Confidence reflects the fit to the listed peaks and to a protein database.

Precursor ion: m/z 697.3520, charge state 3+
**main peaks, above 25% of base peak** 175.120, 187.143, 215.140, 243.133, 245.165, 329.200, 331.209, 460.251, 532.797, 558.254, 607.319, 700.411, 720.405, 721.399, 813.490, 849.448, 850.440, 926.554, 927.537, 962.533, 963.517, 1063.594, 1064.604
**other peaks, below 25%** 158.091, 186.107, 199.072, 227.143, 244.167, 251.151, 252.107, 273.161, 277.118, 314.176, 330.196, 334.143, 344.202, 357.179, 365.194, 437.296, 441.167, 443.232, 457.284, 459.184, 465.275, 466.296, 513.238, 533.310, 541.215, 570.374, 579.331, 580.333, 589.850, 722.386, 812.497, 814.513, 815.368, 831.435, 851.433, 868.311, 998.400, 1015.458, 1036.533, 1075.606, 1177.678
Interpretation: DTQNVQEAELIELFEGVR - very strong
Mods: none; Elemental formula: C90H144N24O33; Precursor error: +0.7 ppm; Bonds covered: 10 of 17; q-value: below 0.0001; Source protein: L-lactate dehydrogenase (ldh, P0A3M9); Species: Streptococcus pneumoniae; Neutral mass: 2089.034 Da
Fragment ions: 849.448: y7+, 607.319: y5+, 720.405: y6+, 331.209: y3+, 962.533: y8+, 175.120: y1+, 558.254: b5+, 460.251: y4+, 1075.606: y9+, 459.184: b4+, 831.435: y7-H2O+, 998.400: b9-NH3+, 357.179: internal VQE, 334.143: internal FEG, 158.091: y1-NH3+, 199.072: b2-H2O+

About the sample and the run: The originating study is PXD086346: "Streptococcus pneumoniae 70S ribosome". The sample originates from Streptococcus pneumoniae TIGR4. Cleavage enzyme: trypsin. Analysis was carried out on Q Exactive HF.